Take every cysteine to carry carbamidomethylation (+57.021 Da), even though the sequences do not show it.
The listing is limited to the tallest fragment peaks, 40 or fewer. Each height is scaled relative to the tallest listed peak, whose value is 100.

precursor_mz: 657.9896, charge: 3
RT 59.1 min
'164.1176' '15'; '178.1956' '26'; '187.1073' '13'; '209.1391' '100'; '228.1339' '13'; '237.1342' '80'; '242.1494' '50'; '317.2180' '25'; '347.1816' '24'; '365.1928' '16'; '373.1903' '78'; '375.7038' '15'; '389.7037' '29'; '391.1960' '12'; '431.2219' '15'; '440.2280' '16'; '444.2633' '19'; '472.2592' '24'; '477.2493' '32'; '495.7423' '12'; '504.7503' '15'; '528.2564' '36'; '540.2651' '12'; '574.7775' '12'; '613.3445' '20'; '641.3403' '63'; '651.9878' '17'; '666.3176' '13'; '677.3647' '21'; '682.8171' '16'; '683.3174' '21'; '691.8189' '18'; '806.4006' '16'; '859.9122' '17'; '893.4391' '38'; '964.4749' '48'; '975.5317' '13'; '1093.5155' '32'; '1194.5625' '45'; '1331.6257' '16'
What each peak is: 209.1391 -> a2 | 228.1339 -> int(VQ) | 237.1342 -> b2 | 317.2180 -> y3 | 347.1816 -> b3-H2O | 365.1928 -> b3 | 389.7037 -> b6 2+ | 391.1960 -> int(VQY) | 431.2219 -> b7-H2O 2+ | 440.2280 -> b7 2+ | 477.2493 -> y4 | 495.7423 -> b8-H2O 2+ | 504.7503 -> b8 2+ | 528.2564 -> b4 | 540.2651 -> b9 2+ | 574.7775 -> b10-H2O 2+ | 613.3445 -> a5 | 641.3403 -> b5 | 651.9878 -> p-H2O 3+ | 666.3176 -> y12 2+ | 677.3647 -> y6 | 682.8171 -> b12-H2O 2+ | 683.3174 -> b12-H2O 2+ M+1 | 691.8189 -> b12 2+ | 806.4006 -> y7 | 859.9122 -> y15-NH3 2+ | 893.4391 -> y8 | 964.4749 -> y9 | 1093.5155 -> y10 | 1194.5625 -> y11 | 1331.6257 -> y12
Interpretation: HVQYIHTEASESLCGLK
Assignment confidence: 0.99
Calculated monoisotopic mass: 1970.9520 Da
Precursor mass error: -2.6 ppm
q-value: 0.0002

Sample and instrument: This one is from Homo sapiens. Recorded for this sample: material: retinal pigment epithelium, organelle-enriched fraction; clinical group: early AMD (Minnesota Grading System stage 2). The enzyme used for digestion was trypsin. The peptides were measured on Orbitrap Fusion Lumos.